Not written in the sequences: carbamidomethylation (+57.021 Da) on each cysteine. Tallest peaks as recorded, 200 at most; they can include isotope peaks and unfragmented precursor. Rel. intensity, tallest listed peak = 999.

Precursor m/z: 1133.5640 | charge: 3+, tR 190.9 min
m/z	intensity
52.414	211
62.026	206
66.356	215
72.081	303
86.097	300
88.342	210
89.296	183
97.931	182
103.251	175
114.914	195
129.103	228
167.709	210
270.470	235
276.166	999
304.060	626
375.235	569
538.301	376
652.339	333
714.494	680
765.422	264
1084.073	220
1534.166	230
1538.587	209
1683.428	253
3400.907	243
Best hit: LKEDNPYGFDVVAEATGVESLVNDAINYVTR
Estimated probability: 60%
Alternative assignments: none
Measured neutral mass: 3397.670 Da
Annotation: 276.166 [y2+], 375.235 [y3+], 538.301 [y4+], 652.339 [y5+], 72.081 [immonium V], 86.097 [immonium L/I], 765.422 [y6+]

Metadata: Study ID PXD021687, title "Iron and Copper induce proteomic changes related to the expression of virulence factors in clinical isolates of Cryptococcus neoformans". The sample was taken from Cryptococcus neoformans VNI. Conditions of this sample: strain: clinical isolate 2807 (VNI); material: cytoplasmic protein extract of yeast cells; medium: minimal medium. The protease here was trypsin. Note that the instrument was Q Exactive HF.